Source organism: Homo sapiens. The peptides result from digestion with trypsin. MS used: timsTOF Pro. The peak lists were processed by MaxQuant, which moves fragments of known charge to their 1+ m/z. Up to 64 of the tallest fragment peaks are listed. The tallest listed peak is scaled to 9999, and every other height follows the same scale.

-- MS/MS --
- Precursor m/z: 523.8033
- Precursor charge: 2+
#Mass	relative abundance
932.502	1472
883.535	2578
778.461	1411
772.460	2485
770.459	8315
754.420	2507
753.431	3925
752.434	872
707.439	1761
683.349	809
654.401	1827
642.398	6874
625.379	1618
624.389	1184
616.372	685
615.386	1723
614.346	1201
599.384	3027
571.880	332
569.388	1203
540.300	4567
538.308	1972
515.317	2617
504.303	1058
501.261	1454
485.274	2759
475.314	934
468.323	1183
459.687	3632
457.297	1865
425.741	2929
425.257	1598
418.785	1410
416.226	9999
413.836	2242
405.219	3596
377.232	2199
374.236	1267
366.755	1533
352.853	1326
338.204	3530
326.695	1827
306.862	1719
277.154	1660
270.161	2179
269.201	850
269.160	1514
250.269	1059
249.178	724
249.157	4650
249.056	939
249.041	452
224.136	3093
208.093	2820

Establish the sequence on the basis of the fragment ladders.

With a charge of 2+, the precursor at m/z 523.8033 amounts to 1045.592 Da as a neutral molecule.

y series, read from the C-terminus, starting from water plus a proton (19.018):
y2 269.160: +250.142 = perhaps H + L/I (order unknown)
y3 416.226: +147.066 = F
y5 642.398: +226.172 = maybe L/I + L/I
y6 770.459: +128.061 = Q
y7 883.535: +113.076 = L/I
What remains between the final y ion and the whole peptide (MH+)? 163.06 = Y

b series, read from the N-terminus, beginning at a proton (1.007):
b2 277.154: +276.147 = perhaps L/I + Y (order unknown)
b3 405.219: +128.065 = Q
b 778.461: +373.242 = a gap, left open
Difference between MH+ less water and the last b ion: 250.13 = perhaps H + L/I (order unknown)

Partial sequence: YLQ[226.172 Da]F[250.142 Da]. L is written for L/I.

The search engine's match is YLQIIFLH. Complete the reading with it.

II accounts for the 226.172 gap (calc. 226.168).
LH accounts for the 250.142 gap (calc. 250.143).
The peptide's calculated mass is 1045.596 Da.

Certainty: very strong, 98%
Assigned peaks: a2 249.157, y2 269.160, b2 277.154, b3 405.219, y3 416.226, b4-NH3 501.261, b5-NH3 614.346, y5 642.398, y6-NH3 753.431, y6 770.459, b6 778.461, y7 883.535